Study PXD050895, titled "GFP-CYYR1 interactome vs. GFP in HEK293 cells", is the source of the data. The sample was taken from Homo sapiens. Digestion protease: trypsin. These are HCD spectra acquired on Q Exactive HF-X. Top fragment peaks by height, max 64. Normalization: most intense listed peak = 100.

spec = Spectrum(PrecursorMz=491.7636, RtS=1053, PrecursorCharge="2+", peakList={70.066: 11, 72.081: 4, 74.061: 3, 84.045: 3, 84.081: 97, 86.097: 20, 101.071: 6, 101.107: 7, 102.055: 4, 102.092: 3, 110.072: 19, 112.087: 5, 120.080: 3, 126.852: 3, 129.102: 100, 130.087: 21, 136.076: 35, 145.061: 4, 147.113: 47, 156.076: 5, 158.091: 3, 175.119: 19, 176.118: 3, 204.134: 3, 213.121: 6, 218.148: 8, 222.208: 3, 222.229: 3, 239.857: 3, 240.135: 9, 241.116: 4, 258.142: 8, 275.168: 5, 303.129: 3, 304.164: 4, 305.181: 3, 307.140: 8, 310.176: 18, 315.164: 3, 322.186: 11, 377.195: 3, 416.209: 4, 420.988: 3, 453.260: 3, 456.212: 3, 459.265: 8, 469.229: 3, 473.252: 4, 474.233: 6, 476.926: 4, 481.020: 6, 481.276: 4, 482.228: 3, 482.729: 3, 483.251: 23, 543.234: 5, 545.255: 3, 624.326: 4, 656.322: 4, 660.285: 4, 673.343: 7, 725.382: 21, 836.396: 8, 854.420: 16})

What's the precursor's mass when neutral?
Result 981.513 Da; calc: (m/z − 1.00728) × 2.

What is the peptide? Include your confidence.
KETSNLYK
ID confidence: very high
Other contenders: none

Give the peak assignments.
- imm T, 74.061
- imm E-H2O, 84.045
- imm K-NH3, 84.081
- imm L/I, 86.097
- a1, 101.107
- imm E, 102.055
- y1-H2O, 129.102
- y1-NH3, 130.087
- imm Y, 136.076
- y1, 147.113
- b2-H2O, 240.135
- b2-NH3, 241.116
- b2, 258.142
- int TSN, 303.129
- y5-NH3(2+), 304.164
- y2, 310.176
- int SNL, 315.164
- int TSNL, 416.209
- p-NH3(2+), 483.251
- b5-NH3, 543.234
- y5, 624.326
- b6-NH3, 656.322
- b6, 673.343
- y6, 725.382
- b7, 836.396
- y7, 854.420